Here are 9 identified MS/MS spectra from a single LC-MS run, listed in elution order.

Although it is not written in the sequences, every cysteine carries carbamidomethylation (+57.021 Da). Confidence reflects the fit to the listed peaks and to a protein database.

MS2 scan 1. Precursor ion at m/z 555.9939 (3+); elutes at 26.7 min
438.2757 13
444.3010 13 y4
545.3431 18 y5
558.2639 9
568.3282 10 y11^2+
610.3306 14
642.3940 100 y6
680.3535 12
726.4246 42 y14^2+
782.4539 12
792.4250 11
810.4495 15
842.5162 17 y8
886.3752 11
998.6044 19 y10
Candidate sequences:
  TISTKHGVSIPTVAVR | 0.90
Theoretical neutral mass: 1664.9574 Da; Precursor error: +1.5 ppm; Observed mass: 1664.960 Da

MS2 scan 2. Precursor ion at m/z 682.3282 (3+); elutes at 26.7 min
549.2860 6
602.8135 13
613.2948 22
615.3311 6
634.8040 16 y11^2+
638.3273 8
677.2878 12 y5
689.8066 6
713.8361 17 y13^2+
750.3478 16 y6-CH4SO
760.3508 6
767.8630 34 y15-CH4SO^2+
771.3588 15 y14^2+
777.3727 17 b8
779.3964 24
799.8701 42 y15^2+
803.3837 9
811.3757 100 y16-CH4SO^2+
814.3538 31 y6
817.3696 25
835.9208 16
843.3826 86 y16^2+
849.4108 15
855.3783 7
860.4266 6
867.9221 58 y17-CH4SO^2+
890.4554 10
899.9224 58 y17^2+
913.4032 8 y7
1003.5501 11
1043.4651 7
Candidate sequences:
  VFLSGDSAGANIVHHM[+15.9949]AM[+15.9949]R | 0.98
Theoretical neutral mass: 2043.9619 Da; Precursor error: +0.4 ppm; Observed mass: 2043.963 Da

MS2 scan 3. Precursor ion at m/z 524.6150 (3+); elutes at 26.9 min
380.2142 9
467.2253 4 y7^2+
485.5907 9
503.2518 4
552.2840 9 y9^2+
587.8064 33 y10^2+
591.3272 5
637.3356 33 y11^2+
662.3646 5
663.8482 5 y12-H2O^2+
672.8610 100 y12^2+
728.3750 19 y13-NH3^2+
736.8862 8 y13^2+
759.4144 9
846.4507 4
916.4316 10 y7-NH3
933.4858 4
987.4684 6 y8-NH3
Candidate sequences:
  VQAVAVAPDRFENR | 0.90
Theoretical neutral mass: 1570.8216 Da; Precursor error: +1.0 ppm; Observed mass: 1570.823 Da

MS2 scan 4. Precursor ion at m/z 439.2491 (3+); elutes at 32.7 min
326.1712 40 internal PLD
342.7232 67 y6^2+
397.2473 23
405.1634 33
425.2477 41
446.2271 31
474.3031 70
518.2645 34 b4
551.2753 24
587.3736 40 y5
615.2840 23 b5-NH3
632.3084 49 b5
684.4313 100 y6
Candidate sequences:
  M[+15.9949]KELNPLDVLK | 0.90
Theoretical neutral mass: 1314.7217 Da; Precursor error: +2.8 ppm; Observed mass: 1314.725 Da

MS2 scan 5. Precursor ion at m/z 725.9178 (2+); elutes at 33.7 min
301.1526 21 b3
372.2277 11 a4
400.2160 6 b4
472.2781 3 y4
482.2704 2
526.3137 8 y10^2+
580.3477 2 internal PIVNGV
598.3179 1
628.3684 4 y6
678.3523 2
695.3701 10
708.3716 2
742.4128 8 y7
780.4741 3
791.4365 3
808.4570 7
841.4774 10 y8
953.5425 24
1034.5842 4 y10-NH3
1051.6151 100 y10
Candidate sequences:
  VSNVPIVNGVDLPK | 0.90
Theoretical neutral mass: 1449.8191 Da; Precursor error: +1.3 ppm; Observed mass: 1449.821 Da

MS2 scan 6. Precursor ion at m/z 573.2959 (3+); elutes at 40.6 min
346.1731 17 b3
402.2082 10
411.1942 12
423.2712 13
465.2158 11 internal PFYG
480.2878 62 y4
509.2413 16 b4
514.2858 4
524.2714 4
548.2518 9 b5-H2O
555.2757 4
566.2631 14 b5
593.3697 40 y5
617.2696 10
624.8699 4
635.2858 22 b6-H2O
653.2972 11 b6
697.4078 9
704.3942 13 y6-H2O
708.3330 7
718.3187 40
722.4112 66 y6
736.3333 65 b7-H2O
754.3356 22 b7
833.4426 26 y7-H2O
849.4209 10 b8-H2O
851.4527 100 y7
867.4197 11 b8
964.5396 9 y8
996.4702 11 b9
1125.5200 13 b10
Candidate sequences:
  TPFYGSTLEELGLYK | 0.95
Theoretical neutral mass: 1716.8611 Da; Precursor error: +2.8 ppm; Observed mass: 1716.866 Da

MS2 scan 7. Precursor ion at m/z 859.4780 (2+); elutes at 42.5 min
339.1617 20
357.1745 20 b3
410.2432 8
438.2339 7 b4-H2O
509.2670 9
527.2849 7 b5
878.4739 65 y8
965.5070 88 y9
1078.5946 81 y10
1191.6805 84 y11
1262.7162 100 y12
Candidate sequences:
  ELNVALLSPFTIASSR | 0.90
Theoretical neutral mass: 1716.9410 Da; Precursor error: +0.2 ppm; Observed mass: 1716.941 Da

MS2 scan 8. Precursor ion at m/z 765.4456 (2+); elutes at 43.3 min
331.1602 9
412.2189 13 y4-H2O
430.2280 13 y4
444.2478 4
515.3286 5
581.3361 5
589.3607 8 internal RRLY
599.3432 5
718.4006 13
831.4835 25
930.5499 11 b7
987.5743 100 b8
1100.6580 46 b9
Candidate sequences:
  IDRRLYIGLPDAK | 0.90
Theoretical neutral mass: 1528.8726 Da; Precursor error: +2.7 ppm; Observed mass: 1528.877 Da

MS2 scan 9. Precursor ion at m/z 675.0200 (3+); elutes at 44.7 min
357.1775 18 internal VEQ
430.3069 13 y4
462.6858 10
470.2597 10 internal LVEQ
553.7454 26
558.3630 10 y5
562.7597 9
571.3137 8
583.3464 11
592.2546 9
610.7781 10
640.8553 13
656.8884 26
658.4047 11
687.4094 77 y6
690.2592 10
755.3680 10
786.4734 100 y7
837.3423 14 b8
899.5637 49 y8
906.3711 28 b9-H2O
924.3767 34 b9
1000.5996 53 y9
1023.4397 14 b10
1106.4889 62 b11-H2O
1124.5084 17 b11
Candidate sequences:
  GPGTTM[+15.9949]EFSVTLVEQLLGK | 0.90
Theoretical neutral mass: 2022.0343 Da; Precursor error: +1.9 ppm; Observed mass: 2022.038 Da

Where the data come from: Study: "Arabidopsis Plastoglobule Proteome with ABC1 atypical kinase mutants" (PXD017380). Biological source: Arabidopsis thaliana. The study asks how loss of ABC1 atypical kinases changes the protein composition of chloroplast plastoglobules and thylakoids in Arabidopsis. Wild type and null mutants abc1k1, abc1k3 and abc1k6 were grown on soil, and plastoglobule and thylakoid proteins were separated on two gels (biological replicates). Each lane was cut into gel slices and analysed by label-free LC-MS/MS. Thylakoids pelleted from leaf homogenate; plastoglobules released by sonication and floated on sucrose, lyophilized; SDS-PAGE, lanes cut into 7 or 9 slices, in-gel trypsin digestion; label-free nano-LC-MS/MS on Q Exactive. Conditions of this sample: strain: Col-0; time: 2.5 weeks growth; medium: soil, 16 hour photoperiod. Digestion protease: trypsin. Instrument of acquisition: Q Exactive.